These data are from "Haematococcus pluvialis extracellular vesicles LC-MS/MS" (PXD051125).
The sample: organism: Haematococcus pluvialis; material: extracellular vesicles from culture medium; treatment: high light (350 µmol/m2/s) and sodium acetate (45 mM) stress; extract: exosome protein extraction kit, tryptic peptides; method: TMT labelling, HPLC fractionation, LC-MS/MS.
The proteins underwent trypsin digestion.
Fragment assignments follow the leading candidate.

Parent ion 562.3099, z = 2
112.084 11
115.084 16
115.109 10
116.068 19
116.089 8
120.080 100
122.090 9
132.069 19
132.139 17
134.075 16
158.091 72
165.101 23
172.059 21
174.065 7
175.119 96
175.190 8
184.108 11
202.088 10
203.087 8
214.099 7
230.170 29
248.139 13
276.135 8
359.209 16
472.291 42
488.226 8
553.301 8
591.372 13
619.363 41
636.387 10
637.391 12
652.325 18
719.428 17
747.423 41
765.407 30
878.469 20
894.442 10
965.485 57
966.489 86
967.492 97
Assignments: 175.119 y1, 652.325 y5, 765.407 y6, 359.209 b1, 472.291 b2, 619.363 b3, 747.423 b4, 878.469 b5, 158.091 y1-17, 488.226 y4-17, 591.372 a3, 719.428 a4, 553.301 p-18(2+), 203.087 internal MA, 248.139 internal FQ-28, 276.135 internal FQ, 120.080 imm F, 230.170 tag ion
Putative peptide: (tmt)-ELFQMAR
How sure: 99%
PTMs: a TMT 6/10/11-plex tag on the N-terminus | Calculated mass: 1122.6059 Da | Error: -0.5 ppm | Protein: Regulatory particle triple-A ATPase subunit 1 (HaLaN_24224, A0A6A0A276) | Residues: 97-103 | Observed mass: 1122.605 Da | Order taken from the database: none